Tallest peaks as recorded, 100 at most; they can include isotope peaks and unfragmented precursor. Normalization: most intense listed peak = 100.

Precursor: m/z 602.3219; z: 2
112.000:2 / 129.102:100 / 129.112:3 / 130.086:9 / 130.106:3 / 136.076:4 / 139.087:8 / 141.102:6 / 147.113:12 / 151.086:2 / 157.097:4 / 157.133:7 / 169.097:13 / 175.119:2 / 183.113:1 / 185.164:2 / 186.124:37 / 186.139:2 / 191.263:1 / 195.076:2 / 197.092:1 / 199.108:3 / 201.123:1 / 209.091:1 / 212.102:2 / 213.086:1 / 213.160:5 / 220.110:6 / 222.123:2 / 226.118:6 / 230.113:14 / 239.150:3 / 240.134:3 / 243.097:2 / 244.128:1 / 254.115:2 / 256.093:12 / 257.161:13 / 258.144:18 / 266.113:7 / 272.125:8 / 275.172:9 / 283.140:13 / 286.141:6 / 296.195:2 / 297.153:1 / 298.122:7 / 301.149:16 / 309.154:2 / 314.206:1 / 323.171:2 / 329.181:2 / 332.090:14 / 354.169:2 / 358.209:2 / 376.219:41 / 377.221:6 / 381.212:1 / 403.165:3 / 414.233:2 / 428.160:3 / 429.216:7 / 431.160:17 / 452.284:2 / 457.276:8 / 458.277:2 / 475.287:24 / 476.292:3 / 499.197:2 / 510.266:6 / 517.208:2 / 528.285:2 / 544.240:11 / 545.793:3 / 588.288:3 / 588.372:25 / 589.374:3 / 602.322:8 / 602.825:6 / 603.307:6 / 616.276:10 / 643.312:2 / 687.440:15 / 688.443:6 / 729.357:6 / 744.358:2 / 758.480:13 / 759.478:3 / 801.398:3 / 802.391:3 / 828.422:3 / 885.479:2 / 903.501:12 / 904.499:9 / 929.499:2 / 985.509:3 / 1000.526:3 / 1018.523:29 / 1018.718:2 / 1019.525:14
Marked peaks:
- 147.113: y1 +K
- 275.172: y2 +Q
- 376.219: y3 +T
- 475.287: y4 +V
- 588.372: y5 +I
- 687.440: y6 +V
- 758.480: y7 +A
- 286.141: b2 +(ac)-KD
- 517.208: b4 +C(cam)A
- 616.276: b5 +V
- 729.357: b6 +I
- 828.422: b7 +V
- 129.102: y1-H2O
- 130.086: y1-NH3
- 257.161: y2-H2O
- 358.209: y3-H2O
- 457.276: y4-H2O
- 428.160: b3-H2O
- 499.197: b4-H2O
- 258.144: a2
- 602.322: precursor 2+
- 296.195: internal IVT-H2O
- 314.206: internal IVT
- 329.181: internal VTQ
- 130.106: y1-H2O M+1
- 377.221: y3 M+1
- 458.277: y4-H2O M+1
- 476.292: y4 M+1
- 589.374: y5 M+1
- 602.825: precursor 2+ M+1
- 688.443: y6 M+1
- 759.478: y7 M+1
Ranking:
1) (ac)-KDC(cam)AVIVTQK | confident, 98%
Modified residues: acetylation on the N-terminus and carbamidomethylation on C3
Chemical formula: C51H90N14O17S
Calculated monoisotopic mass: 1202.6329 Da
Mass error: -3.0 ppm
Cleavages seen: 8 of 9
Protein: Proteasome subunit alpha type-6 (PSMA6, P60900)
Protein's organism: Homo sapiens

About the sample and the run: The sample comes from Homo sapiens. Fragmentation | HCD.